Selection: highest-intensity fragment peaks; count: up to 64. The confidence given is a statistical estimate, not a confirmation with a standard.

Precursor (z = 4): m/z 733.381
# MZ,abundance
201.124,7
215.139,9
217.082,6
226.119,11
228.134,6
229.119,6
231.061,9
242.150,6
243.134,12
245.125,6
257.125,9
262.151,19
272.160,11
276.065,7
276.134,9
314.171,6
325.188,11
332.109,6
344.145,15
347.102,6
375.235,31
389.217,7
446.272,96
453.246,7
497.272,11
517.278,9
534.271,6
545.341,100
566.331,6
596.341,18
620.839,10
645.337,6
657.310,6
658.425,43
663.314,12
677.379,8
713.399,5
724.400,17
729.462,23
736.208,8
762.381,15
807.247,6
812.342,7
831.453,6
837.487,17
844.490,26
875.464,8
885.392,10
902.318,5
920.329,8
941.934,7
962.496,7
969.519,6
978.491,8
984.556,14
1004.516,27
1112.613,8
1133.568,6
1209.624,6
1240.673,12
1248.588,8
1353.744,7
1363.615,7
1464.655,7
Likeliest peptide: LASPQVQLFQQLLTDDEC[Carbamidomethyl]DALVALSR, probability 0.99
PTMs: carbamidomethylation on C18
Matched intensity: 77%
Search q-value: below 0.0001
Source protein: 2-oxoglutarate-dependent dioxygenase (phy, Q0K6Q2)
Species: Cupriavidus necator
Annotation: 201.12 (int(LS)), 215.14 (int(LT)), 217.08 (int(TD)), 226.12 (int(PQ)), 228.13 (int(QV)), 231.06 (int(DD)), 242.15 (int(QL)), 245.13 (y2-NH3), 257.13 (int(QQ)), 262.15 (y2), 272.16 (b3), 276.07 (int(C[Carbamidomethyl]D)), 276.13 (int(FQ)), 325.19 (int(PQV)), 332.11 (int(TDD)), 347.10 (int(C[Carbamidomethyl]DA)), 375.24 (y3), 389.22 (int(QLF)), 446.27 (y4), 453.25 (int(PQVQ)), 497.27 (b5), 517.28 (int(QLFQ)), 545.34 (y5), 566.33 (int(PQVQL)), 596.34 (b6), 658.43 (y6), 713.40 (int(PQVQLF)), 724.40 (b7), 729.46 (y7), 837.49 (b8), 844.49 (y8), 984.56 (b9), 1004.52 (y9), 1112.61 (b10), 1133.57 (y10), 1240.67 (b11), 1248.59 (y11), 1353.74 (b12), 1363.62 (y12), 1464.66 (y13)

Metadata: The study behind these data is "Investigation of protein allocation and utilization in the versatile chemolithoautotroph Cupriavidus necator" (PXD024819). Origin (species): Cupriavidus necator H16. Sample details: strain: H16 (DSM 428); genome: GCA_000009285.2; material: whole cells; setting: chemostat steady state; medium: minimal medium, ammonium limitation (fructose carbon source); dilution rate: 0.25 per hour. The protein sample was treated with trypsin for digestion. These are HCD spectra acquired on Q Exactive HF.